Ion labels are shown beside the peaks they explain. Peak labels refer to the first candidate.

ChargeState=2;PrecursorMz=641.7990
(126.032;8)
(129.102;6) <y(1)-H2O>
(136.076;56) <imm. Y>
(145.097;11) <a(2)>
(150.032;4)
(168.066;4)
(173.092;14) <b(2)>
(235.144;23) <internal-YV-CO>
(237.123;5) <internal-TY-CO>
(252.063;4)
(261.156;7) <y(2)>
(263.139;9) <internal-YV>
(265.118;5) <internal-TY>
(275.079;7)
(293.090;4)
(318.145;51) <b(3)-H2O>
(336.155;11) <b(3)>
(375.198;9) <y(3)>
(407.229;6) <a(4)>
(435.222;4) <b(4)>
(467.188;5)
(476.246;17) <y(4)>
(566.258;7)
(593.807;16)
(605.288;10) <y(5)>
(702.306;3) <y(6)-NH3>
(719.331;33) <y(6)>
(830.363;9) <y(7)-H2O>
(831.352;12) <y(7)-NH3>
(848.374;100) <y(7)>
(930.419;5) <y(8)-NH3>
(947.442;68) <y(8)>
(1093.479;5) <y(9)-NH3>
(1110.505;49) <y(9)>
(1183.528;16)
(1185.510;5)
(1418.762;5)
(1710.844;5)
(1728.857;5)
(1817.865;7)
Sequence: ATYVENETNNK
P(correct): 99%
PTMs: none | Chemical formula: C53H83N15O22 | Monoisotopic mass: 1281.5837 Da | Matched intensity: 84% | Backbone bonds with an ion: 8 of 10 | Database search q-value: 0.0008 | From protein: Dolichyl-diphosphooligosaccharide--protein glycosyltransferase subunit 1 (A0A913YBF1) | Protein positions: 576-586 | Precursor neutral mass: 1281.583 Da | Order not shown by the fragments: A1-T2, N10-K11

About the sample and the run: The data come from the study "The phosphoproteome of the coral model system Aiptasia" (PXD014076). Organism(s): Exaiptasia diaphana. The peptides come from proteins digested with trypsin. Multiply charged fragments may be listed at their singly charged m/z, since the data were charge-deconvoluted.